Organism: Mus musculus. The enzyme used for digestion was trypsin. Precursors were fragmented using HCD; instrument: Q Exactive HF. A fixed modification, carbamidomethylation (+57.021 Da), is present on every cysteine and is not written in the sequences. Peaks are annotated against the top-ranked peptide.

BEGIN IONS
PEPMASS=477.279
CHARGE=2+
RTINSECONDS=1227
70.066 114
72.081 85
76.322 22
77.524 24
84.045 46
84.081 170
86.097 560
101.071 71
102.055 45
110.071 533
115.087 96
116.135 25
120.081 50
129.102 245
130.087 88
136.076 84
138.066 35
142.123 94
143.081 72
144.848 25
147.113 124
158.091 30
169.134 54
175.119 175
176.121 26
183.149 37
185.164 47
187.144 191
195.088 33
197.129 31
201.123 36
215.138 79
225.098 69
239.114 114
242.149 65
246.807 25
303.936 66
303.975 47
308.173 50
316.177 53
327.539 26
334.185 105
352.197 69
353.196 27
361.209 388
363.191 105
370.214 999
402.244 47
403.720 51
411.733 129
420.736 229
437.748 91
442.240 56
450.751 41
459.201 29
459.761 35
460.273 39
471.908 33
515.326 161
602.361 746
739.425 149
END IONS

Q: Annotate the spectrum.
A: 86.097 [immonium L/I]; 110.071 [immonium H]; 158.091 [y1-NH3]; 175.119 [y1]; 176.121 [y1 isotope]; 187.144 [a2]; 197.129 [b2-H2O]; 201.123 [int SL]; 215.138 [b2]; 225.098 [int HS]; 239.114 [int TH]; 334.185 [b3-H2O]; 352.197 [b3]; 361.209 [y6-H2O++]; 370.214 [y6++]; 402.244 [y3]; 411.733 [y7-H2O++]; 420.736 [y7++]; 515.326 [y4]; 602.361 [y5]; 739.425 [y6]

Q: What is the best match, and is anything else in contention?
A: LTHSLNIR, 90%

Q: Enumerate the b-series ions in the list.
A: b2 and b3.

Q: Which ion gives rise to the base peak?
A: The signal at m/z 370.214 corresponds to y6++, namely the last 6 residues (HSLNIR), charge 2+.

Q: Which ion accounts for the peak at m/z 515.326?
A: m/z 515.326 is y4: the last 4 residues (LNIR), charge 1+.